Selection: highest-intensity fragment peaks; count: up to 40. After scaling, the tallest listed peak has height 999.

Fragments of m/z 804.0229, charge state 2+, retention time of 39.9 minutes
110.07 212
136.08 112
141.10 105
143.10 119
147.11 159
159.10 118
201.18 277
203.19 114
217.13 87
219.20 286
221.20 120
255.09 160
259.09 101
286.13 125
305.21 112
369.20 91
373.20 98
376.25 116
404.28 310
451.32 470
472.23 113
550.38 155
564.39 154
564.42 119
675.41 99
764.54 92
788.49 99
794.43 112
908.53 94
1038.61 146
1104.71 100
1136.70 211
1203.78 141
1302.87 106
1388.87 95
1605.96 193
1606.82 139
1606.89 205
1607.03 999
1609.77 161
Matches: {"(+304.21)-VVGDLIGVVK(+304.21)": 0.99}
Calculated monoisotopic mass: 1606.0279 Da; Mass error: +2.1 ppm; Share of listed intensity explained: 18%; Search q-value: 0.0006; Observed mass: 1606.031 Da; Residues whose order the peaks leave open: G3-D4, I6-V9
Labelled peaks: 451.32 -> y1 | 1104.71 -> y8 | 1203.78 -> y9 | 404.28 -> b1 | 675.41 -> b4 | 788.49 -> b5

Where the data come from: Species sampled: Arachis hypogaea. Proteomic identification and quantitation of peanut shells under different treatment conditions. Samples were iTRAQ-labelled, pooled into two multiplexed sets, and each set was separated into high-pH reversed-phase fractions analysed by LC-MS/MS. Sample details: run type: fraction series; material: shell; extract: high-pH reversed-phase peptide fraction; itraq channels: mixed treatment conditions. The proteins were cleaved with trypsin. The instrument was TripleTOF 5600.